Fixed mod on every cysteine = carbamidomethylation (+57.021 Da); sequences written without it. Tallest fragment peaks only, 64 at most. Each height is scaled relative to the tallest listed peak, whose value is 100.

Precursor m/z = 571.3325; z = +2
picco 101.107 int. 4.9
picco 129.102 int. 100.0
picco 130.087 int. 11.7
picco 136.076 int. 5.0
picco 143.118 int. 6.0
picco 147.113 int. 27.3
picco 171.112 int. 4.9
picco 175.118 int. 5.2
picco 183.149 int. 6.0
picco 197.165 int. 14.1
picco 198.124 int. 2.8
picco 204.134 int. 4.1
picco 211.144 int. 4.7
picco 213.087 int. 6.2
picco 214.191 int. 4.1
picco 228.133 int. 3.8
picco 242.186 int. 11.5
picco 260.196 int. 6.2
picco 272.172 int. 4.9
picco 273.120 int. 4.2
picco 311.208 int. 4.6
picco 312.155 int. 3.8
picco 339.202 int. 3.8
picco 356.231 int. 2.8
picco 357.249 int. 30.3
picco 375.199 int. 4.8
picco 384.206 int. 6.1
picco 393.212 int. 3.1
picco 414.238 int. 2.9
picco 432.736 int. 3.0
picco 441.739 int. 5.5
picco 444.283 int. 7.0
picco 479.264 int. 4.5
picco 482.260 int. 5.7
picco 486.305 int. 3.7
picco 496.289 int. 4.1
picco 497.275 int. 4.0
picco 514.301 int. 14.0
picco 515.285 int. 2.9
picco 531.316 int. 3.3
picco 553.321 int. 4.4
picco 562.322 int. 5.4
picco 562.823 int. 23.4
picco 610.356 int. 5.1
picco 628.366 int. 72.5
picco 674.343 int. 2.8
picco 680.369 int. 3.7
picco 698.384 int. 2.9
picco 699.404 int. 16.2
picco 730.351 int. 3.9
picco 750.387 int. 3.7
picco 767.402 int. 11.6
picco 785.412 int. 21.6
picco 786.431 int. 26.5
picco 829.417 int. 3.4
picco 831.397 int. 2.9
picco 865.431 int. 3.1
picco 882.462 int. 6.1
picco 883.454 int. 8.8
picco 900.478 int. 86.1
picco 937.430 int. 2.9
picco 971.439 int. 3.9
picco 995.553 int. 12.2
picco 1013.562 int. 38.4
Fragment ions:
- y1, 147.113
- y2, 260.196
- y3, 357.249
- y4, 444.283
- y5, 531.316
- y6, 628.366
- y7, 699.404
- y8, 786.431
- y9, 900.478
- y10, 1013.562
- b2, 242.186
- b3, 356.231
- b5, 514.301
- b7, 698.384
- b8, 785.412
- b8++, 393.212
- b9, 882.462
- b9++, 441.739
- b10, 995.553
- y1-H2O, 129.102
- y1-NH3, 130.087
- y6-H2O, 610.356
- y9-NH3, 883.454
- b3-NH3, 339.202
- b5-H2O, 496.289
- b5-NH3, 497.275
- b7-H2O, 680.369
- b8-H2O, 767.402
- b8-H2O++, 384.206
- b9-NH3, 865.431
- b9-H2O++, 432.736
- a1, 101.107
- a2, 214.191
- a5, 486.305
- precursor-H2O++, 562.322
- precursor-NH3++, 562.823
- int(PI-CO), 183.149
- int(PI), 211.144
- int(IN), 228.133
- int(NSA), 273.120
- int(PSSPI), 482.260
Suggested sequence: KINSAPSSPIK - 99%
PTMs: none
Calculated monoisotopic mass: 1140.6503 Da
Precursor mass error: +0.2 ppm
Cleavages seen: 10 of 10
Order taken from the database: none

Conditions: Sample conditions: run type: standard. The method of fragmentation was HCD. The peptides are synthetic standards.